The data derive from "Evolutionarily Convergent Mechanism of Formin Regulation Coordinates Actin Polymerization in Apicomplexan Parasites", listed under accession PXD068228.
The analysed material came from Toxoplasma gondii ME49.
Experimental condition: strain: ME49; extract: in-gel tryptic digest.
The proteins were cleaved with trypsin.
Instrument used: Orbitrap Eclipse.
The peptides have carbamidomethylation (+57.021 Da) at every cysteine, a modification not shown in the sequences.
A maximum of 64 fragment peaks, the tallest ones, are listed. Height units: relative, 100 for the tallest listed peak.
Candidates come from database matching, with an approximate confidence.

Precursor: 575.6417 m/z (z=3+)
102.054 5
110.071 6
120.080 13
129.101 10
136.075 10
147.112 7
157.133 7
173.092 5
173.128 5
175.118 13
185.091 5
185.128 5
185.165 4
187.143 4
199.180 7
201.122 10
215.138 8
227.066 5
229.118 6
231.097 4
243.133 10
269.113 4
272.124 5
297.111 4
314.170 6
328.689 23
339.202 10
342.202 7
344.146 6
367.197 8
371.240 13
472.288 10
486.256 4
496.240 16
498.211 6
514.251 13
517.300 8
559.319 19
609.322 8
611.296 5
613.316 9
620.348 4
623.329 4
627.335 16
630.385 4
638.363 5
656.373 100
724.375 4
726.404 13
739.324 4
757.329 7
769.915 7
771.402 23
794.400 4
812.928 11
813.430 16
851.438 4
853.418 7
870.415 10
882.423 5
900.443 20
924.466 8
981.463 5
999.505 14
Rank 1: EAAIELVVEDPSTPVR [0.99]
Theoretical neutral mass: 1723.8992 Da; Matched intensity: 64%; Backbone bonds with an ion: 11 of 15; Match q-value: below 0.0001; Protein: SAG-related sequence SRS44 (SRS44, S8EZL1); Location: 1144-1159; Protein's organism: Toxoplasma gondii; Measured neutral mass: 1723.903 Da
What each peak is:
y1+ 175.118
y3+ 371.240
y4+ 472.288
y5+ 559.319
y6+ 656.373
y6++ 328.689
y7+ 771.402
y8+ 900.443
y9+ 999.505
b3+ 272.124
b5+ 514.251
b6+ 627.335
b7+ 726.404
y6-H2O+ 638.363
b4-H2O+ 367.197
b5-H2O+ 496.240
b6-H2O+ 609.322
a1+ 102.054
a2+ 173.092
a5+ 486.256
internal AI-CO 157.133
internal PS 185.091
internal AI 185.128
internal VE-CO 201.122
internal IE-CO 215.138
internal VE 229.118
internal IE 243.133
internal AIE 314.170
internal ELV 342.202
internal VED 344.146